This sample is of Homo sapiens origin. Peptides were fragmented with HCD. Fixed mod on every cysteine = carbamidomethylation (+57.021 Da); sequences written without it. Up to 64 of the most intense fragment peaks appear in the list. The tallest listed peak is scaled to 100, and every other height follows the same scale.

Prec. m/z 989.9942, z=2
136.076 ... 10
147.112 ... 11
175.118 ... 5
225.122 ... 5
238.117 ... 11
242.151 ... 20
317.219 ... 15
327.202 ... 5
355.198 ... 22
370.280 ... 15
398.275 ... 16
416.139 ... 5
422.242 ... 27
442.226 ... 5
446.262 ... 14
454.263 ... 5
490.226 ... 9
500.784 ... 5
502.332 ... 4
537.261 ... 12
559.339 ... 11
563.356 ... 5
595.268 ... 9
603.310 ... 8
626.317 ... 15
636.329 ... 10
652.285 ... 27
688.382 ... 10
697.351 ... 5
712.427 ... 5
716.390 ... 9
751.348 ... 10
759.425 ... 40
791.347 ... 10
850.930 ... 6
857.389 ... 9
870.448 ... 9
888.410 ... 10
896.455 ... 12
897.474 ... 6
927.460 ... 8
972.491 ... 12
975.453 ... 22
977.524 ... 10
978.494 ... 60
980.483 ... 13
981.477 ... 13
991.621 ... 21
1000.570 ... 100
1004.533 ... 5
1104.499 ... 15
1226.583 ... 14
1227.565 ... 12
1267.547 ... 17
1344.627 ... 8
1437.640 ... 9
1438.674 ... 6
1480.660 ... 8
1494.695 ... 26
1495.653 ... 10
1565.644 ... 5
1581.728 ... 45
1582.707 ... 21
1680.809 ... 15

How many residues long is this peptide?
Its length is 18 residues.

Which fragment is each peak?
  595.268 y4
  652.285 y5 +G
  751.348 y6 +V
  888.410 y7 +H
  975.453 y8 +S
  1104.499 y9 +E
  1267.547 y10 +Y
  1437.640 y12 +GL
  1494.695 y13 +G
  1581.728 y14 +S
  791.347 y14²⁺
  1680.809 y15 +V
  398.275 b4
  712.427 b8
  1004.533 b10 +YE
  850.930 b16²⁺
  370.280 a4
  981.477 p-NH3²⁺
  136.076 imm. Y

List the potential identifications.
KGLVSGGLYESHVGCRPY
P(correct): 99%